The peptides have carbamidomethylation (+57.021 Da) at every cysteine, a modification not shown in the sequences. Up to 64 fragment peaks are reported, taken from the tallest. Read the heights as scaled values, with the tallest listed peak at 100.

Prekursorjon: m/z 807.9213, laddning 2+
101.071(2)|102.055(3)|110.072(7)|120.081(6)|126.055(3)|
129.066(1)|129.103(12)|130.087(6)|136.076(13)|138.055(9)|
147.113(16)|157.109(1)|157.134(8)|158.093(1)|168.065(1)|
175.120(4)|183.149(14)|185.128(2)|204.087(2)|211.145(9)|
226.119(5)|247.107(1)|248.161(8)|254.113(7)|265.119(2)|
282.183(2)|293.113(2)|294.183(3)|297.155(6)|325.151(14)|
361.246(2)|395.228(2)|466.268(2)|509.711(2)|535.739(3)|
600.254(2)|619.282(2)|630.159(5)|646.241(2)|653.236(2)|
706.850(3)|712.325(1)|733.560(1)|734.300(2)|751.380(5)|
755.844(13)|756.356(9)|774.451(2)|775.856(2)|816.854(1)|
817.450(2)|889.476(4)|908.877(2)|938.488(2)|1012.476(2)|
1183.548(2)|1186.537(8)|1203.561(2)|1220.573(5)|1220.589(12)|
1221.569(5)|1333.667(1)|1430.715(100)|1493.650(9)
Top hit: LAPITDDDRQELTK
Confidence in the match: near certain, 99%
Chemical formula: C68H115N19O26 | Mass error: +1.2 ppm | Intensity explained: 54% | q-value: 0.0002 | Taxon: Trypanosoma brucei | Measured neutral mass: 1613.828 Da | Order not fixed by the main ion series: T5-D7, R9-E11
Identified fragments: 147.113 [y1], 248.161 [y2], 361.246 [y3], 774.451 [y6], 889.476 [y7], 1220.573 [y10], 1333.667 [y11], 1430.715 [y12], 751.380 [y13(2+)], 185.128 [b2], 282.183 [b3], 129.103 [y1-H2O], 130.087 [y1-NH3], 1203.561 [y10-NH3], 706.850 [y12-H2O(2+)], 157.134 [a2], 183.149 [internal PI-CO], 211.145 [internal PI], 101.071 [Q immonium], 102.055 [E immonium], 1221.569 [y10 isotope]

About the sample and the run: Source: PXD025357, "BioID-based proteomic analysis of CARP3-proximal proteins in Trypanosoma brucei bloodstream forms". Taxon: Trypanosoma brucei. Experimental condition: material: cells; time: bloodstream form. The protein sample was treated with trypsin for digestion. Instrument of acquisition: Q Exactive. These are deconvoluted peaks, so an ion of higher charge, the precursor included, can appear at its 1+ m/z.